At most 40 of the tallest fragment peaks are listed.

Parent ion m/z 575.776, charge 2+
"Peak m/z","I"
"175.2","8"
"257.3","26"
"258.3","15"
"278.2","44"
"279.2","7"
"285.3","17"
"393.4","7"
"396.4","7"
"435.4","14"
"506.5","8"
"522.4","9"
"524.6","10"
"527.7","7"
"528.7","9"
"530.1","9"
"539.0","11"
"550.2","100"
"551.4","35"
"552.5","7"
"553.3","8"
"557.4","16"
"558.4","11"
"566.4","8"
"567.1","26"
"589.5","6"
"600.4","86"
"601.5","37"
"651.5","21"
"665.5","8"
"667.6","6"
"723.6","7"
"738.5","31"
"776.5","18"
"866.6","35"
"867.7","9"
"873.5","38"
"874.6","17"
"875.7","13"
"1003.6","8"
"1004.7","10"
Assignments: 278.2: y2 +MK, 393.4: y3 +D, 522.4: y4 +E, 651.5: y5 +E, 738.5: y6 +S, 866.6: y7 +K, 285.3: b2 +(+57.02)-NL, 873.5: b7, 1004.7: b8 +M, 396.4: b3-NH3, 257.3: a2, 567.1: p-H2O++, 867.7: y7 M+1, 874.6: b7 M+1
First choice: (+57.02)-NLKSEEDMK [70%] or something unlisted [30%]
Neutral mass: 1149.537 Da

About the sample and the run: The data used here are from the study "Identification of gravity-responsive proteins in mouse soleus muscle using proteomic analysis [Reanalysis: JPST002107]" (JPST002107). Sample organism: Mus musculus. Sample conditions: strain: C57BL/6J; material: soleus muscle; treatment: spaceflight. Cleavage enzyme: trypsin. Tandem mass spectra were obtained on LTQ Orbitrap Elite. Fragment m/z values are accurate only to about 0.5.